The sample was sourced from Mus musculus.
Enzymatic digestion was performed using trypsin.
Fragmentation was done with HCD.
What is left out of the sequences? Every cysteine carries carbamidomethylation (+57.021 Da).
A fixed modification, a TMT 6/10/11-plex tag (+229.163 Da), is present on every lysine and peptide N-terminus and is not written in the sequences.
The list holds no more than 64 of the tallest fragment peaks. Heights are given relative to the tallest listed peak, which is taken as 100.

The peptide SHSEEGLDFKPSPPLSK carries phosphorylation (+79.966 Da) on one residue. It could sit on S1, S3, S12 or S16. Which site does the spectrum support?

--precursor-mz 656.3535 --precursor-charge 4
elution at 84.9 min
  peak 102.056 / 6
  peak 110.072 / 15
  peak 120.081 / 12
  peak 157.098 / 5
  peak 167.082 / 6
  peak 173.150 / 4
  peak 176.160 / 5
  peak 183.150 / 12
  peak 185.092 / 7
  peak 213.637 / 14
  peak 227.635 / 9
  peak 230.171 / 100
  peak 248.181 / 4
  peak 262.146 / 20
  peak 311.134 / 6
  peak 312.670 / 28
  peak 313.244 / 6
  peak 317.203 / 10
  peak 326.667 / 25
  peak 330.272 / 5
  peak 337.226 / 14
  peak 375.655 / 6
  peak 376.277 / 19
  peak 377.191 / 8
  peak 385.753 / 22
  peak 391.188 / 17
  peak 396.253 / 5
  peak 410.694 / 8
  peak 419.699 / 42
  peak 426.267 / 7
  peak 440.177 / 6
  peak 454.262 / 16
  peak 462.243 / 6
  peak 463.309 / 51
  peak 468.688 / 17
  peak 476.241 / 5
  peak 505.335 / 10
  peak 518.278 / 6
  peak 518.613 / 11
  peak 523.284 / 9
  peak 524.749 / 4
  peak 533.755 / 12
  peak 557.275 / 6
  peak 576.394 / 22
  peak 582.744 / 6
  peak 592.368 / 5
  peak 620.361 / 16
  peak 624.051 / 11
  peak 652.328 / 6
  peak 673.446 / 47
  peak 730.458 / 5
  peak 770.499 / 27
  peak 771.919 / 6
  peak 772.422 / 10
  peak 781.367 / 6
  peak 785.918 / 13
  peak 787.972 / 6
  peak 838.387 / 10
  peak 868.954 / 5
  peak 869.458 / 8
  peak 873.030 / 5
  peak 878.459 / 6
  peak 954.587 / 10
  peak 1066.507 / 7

Supporting ion data: b2(2+) at 227.635, b1 at 317.203 and b2 at 454.262. Fit: S3, not S1. When tested against b3(2+) at 311.134, b6(2+) at 468.688 and y7 at 954.587, the placement at S3 holds and the placement at S12 does not. Compatible with y2 at 463.309, y4 at 673.446 and y5 at 770.499: S3. Not compatible: S16. S3 is the modified position, so the peptide reads SHS[Phospho]EEGLDFKPSPPLSK.

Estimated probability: 0.99
Peak annotations: 102.056 = immonium E | 110.072 = immonium H | 120.081 = immonium F | 157.098 = internal PS-28 | 167.082 = internal PS-18 | 185.092 = internal PS | 227.635 = b2(2+) | 230.171 = intact tag | 262.146 = b3-98(2+) | 311.134 = b3(2+) | 317.203 = b1 | 326.667 = b4-98(2+) | 337.226 = y4(2+) | 375.655 = b4(2+) | 376.277 = y1 | 385.753 = y5(2+) | 391.188 = b5-98(2+) | 419.699 = b6-98(2+) | 426.267 = a2 | 440.177 = b5(2+) | 454.262 = b2 | 463.309 = y2 | 468.688 = b6(2+) | 476.241 = b7-98(2+) | 505.335 = internal FK | 523.284 = b3-98 | 533.755 = b8-98(2+) | 576.394 = y3 | 582.744 = b8(2+) | 620.361 = internal DFK | 652.328 = b4-98 | 673.446 = y4 | 770.499 = y5 | 781.367 = b5-98 | 785.918 = b10-98(2+) | 838.387 = b6-98 | 954.587 = y7 | 1066.507 = b8-98